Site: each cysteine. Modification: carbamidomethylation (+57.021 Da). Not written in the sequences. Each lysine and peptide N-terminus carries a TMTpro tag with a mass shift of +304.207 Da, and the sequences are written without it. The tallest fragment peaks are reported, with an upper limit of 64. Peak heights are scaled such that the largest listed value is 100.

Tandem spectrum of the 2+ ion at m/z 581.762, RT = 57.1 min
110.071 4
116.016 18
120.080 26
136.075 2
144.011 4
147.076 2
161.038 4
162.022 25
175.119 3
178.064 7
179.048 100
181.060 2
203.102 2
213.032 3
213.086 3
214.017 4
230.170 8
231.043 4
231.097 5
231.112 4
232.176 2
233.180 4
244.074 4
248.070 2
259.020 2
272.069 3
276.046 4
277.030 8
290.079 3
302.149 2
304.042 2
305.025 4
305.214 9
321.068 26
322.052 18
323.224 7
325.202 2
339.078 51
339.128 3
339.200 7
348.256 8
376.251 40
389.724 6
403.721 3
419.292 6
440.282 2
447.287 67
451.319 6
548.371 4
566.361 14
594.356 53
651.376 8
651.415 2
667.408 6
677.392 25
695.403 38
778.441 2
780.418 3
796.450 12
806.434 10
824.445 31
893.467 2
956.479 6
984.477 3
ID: AAFTECC, 99%
PTMs: only the fixed ones | Elemental formula: C42[13C]7H76N10[15N]2O16S2 | Monoisotopic mass: 1161.5119 Da | Matched intensity: 74% | Protein match: Albumin (ALB, P02768) | Precursor neutral mass: 1161.509 Da | Specificity: one end was not made by the enzyme
Fragment assignments: imm(F) = 120.080, y1-H2O = 161.038, y1 = 179.048, int. TE-CO = 203.102, int. TE-H2O = 213.086, int. TE = 231.097, int. EC-H2O = 272.069, int. EC = 290.079, tag ion = 305.214, y2-H2O = 321.068, y2 = 339.078, a1 = 348.256, b1 = 376.251, a2 = 419.292, b2 = 447.287, a3 = 566.361, b3 = 594.356, a4 = 667.408, b4-H2O = 677.392, b4 = 695.403, a5 = 796.450, b5-H2O = 806.434, b5 = 824.445, a6 = 956.479, b6 = 984.477

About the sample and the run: Material from Homo sapiens was analysed. Proteins were proteolysed with trypsin. MS2 spectra: HCD, acquired on Orbitrap Exploris 480.